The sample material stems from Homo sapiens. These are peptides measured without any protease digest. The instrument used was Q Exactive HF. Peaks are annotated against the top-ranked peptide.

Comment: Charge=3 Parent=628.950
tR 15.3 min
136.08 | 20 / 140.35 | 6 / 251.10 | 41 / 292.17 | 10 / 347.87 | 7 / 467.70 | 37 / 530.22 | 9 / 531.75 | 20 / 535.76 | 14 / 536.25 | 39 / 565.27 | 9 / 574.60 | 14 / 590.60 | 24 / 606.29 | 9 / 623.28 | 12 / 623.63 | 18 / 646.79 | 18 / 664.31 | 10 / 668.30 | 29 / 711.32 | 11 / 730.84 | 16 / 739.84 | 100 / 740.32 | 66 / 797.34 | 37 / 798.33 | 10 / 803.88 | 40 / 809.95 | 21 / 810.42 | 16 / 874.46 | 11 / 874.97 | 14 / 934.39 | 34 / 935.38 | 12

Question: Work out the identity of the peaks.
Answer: [(668.30, "y5"), (797.34, "y6 +E"), (934.39, "y7 +H"), (467.70, "y7 2+"), (531.75, "y8 2+ +K"), (646.79, "y10 2+ +TE"), (711.32, "y11 2+ +E"), (739.84, "y12 2+ +G"), (803.88, "y13 2+ +K"), (590.60, "y14 3+ +Y"), (730.84, "y12-H2O 2+"), (535.76, "b9-H2O 2+"), (536.25, "b9-NH3 2+"), (251.10, "a2"), (623.28, "precursor-NH3 3+"), (136.08, "imm. Y"), (798.33, "y6 M+1")]

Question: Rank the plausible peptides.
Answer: DYKGETEKHESQRDY [0.99]